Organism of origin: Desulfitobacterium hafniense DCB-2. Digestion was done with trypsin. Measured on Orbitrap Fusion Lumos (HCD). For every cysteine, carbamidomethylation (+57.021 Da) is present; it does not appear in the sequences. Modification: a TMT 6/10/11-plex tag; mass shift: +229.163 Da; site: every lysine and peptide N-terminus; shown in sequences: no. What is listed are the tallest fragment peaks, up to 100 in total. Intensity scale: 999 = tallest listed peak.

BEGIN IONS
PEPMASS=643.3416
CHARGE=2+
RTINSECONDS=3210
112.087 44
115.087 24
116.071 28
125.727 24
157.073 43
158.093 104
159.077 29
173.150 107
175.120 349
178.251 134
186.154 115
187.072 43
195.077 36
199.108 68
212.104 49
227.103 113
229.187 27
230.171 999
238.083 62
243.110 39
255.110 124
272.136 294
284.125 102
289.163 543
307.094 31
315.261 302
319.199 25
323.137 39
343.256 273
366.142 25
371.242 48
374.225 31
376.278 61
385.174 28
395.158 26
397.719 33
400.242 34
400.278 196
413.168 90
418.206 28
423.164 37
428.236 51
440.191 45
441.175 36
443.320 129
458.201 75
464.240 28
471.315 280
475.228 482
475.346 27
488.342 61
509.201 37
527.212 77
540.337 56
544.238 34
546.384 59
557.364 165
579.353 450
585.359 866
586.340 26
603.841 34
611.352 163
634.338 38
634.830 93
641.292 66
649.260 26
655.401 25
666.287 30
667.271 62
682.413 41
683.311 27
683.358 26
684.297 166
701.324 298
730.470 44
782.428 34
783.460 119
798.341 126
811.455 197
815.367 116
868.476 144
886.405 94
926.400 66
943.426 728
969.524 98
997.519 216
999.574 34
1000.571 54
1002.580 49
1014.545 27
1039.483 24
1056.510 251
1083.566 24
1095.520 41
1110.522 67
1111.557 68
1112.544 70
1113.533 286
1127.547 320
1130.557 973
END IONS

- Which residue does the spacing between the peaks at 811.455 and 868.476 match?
  The peaks are 57.021 apart, matching glycine (G) with residue mass 57.021.

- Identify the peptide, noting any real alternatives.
  * IGANPEGENR (confidence 0.99)

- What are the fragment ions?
  112.09 imm(R-NH3) | 158.09 y(1)-NH3 | 159.08 int. EG-CO | 175.12 y(1) | 187.07 int. EG | 199.11 int. PE-CO | 212.10 int. NP | 227.10 int. PE | 230.17 cleaved tag | 243.11 int. GAN | 272.14 y(2)-NH3 | 284.13 int. PEG | 289.16 y(2) | 315.26 a(1) | 343.26 b(1) | 400.28 b(2) | 413.17 int. PEGE | 418.21 y(3) | 443.32 a(3) | 458.20 y(4)-NH3 | 471.32 b(3) | 475.23 y(4) | 527.21 int. PEGEN | 557.36 a(4) | 585.36 b(4) | 634.34 precursor-H2O^2+ | 634.83 precursor-NH3^2+ | 682.41 b(5) | 683.31 y(6)-H2O | 684.30 y(6)-NH3 | 701.32 y(6) | 783.46 a(6) | 798.34 y(7)-NH3 | 811.46 b(6) | 815.37 y(7) | 868.48 b(7) | 886.41 y(8) | 926.40 y(9)-NH3 | 943.43 y(9) | 969.52 a(8) | 997.52 b(8) | 1083.57 a(9) | 1111.56 b(9)

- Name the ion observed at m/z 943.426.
  m/z 943.426 is assigned as y(9), that is, the last 9 residues (GANPEGENR), charge 1+.

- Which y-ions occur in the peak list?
  y1, y2, y3, y4, y6, y7, y8 and y9.